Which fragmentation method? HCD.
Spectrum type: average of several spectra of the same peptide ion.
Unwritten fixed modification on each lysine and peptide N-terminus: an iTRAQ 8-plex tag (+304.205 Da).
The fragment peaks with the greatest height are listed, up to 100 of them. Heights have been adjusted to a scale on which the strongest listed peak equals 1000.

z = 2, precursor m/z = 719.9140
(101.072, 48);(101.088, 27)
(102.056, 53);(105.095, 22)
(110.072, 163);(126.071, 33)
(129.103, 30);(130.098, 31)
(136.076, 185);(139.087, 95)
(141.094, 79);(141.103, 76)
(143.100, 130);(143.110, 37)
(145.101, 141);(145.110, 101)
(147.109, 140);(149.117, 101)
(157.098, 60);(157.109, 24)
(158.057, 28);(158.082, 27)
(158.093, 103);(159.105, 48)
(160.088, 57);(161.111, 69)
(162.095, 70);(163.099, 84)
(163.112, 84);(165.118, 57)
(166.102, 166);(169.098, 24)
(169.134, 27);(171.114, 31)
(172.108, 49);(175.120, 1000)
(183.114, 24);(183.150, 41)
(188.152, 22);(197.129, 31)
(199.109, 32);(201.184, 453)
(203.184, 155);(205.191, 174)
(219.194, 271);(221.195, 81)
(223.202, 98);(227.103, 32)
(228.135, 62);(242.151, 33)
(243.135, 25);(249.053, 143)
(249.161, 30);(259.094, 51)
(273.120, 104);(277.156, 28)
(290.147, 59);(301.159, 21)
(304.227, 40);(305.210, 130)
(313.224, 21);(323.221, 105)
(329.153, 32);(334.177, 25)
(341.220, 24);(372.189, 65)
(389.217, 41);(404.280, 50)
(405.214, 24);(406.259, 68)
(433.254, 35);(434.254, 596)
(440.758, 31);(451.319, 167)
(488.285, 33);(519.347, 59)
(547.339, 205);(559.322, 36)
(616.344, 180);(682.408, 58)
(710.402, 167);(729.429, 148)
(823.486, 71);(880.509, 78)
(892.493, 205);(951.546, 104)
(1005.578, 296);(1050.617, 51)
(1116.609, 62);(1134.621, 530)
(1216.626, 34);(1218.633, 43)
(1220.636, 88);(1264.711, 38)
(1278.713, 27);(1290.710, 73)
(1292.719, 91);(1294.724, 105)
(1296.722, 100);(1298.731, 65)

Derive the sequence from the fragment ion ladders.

At charge 2+, a precursor m/z of 719.9140 gives a neutral mass of 1437.813 Da.

The y ladder begins at 19.018 (water plus a proton) and is read from the C-terminus:
y1 175.120: +156.102 = R
y2 290.147: +115.027 = D
y3 389.217: +99.070 = V
y4 488.285: +99.068 = V
y5 559.322: +71.037 = A
y6 616.344: +57.022 = G
y7 729.429: +113.085 = L/I
y8 892.493: +163.064 = Y
y9 1005.578: +113.085 = L/I
Last y -> MH+ (whole peptide): 433.24 = E with the terminal +304.21

The b ions, taken from the N-terminus, build up from a proton (1.007):
b1 434.254: +433.247 = E with the terminal +304.21
b2 547.339: +113.085 = L/I
b3 710.402: +163.063 = Y
b4 823.486: +113.084 = L/I
b5 880.509: +57.023 = G
b6 951.546: +71.037 = A
b7 1050.617: +99.071 = V
b9 1264.711: +214.094 = maybe D + V; order not shown
Taking water and the last b ion from MH+ leaves 156.10 = R

The spectrum is assigned to ELYLGAVVDR, calculated mass 1437.813 Da. The mass differences alone cannot distinguish L from I.

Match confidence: secure, 99%
Ions assigned:
y1	175.120
b1	434.254
y9	1005.578
b2	547.339
y8	892.493
imm Y	136.076
y6	616.344
b3	710.402
y7	729.429
tag ion	305.210
b6	951.546
y2-NH3	273.120
y1-NH3	158.093
b5	880.509
b4	823.486
a1	406.259
y3-NH3	372.189
GAV internal	228.135
a2	519.347
y2	290.147
a3	682.408
imm E	102.056
b7	1050.617
y3	389.217
b9	1264.711
y5	559.322
y4	488.285
LGA internal	242.151
YLG internal	334.177
y1-H2O	157.109
YLGA internal	405.214
LGAV internal	341.220